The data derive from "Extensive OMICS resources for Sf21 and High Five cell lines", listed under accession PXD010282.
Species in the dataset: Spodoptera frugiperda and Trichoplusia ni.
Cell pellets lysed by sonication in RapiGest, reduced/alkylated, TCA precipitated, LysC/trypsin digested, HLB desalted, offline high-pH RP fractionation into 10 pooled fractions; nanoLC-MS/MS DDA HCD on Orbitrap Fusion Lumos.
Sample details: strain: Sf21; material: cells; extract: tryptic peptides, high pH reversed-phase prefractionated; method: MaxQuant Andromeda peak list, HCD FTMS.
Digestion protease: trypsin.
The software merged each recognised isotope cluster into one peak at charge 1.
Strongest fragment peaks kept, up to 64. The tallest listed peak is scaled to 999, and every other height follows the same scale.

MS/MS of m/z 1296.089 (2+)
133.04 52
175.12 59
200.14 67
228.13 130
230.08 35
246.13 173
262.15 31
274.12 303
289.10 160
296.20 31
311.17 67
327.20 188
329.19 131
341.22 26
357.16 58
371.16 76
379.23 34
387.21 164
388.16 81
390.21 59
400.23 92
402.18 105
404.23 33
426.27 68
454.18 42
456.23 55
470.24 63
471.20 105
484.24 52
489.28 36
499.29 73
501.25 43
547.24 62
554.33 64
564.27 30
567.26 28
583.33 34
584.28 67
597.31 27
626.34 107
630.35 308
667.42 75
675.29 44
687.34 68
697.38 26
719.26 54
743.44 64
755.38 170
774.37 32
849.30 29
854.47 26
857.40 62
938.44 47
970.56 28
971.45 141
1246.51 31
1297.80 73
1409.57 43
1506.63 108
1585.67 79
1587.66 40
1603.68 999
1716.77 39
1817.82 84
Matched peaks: a1 at 133.04; y1 at 175.12; int. QV-28 at 200.14; int. QV at 228.13; a2 at 246.13; y2 at 262.15; b2 at 274.12; int. C(cam)Q at 289.10; b3 at 387.21; int. C(cam)QV at 388.16; y3 at 390.21; int. LC(cam)Q at 402.18; y4 at 489.28; int. LC(cam)QV at 501.25; b4 at 547.24; y5 at 626.34; b5 at 675.29; y6 at 755.38; b6 at 774.37; b7-18 at 857.40; y8 at 971.45; y10 at 1246.51; y11 at 1409.57; y12 at 1506.63; y13-18 at 1585.67; y13 at 1603.68; y14 at 1716.77; y15 at 1817.82
Leading candidate: C(cam)ILC(cam)QVTLPPYC(cam)DTDEHVQSR - 0.99
Elemental formula: C108H171N31O37S3 | Monoisotopic mass: 2590.1614 Da | Share of listed intensity explained: 60% | Backbone bonds with an ion: 17 of 20 | Order taken from the database: C1-I2, C12-D13, T14-D15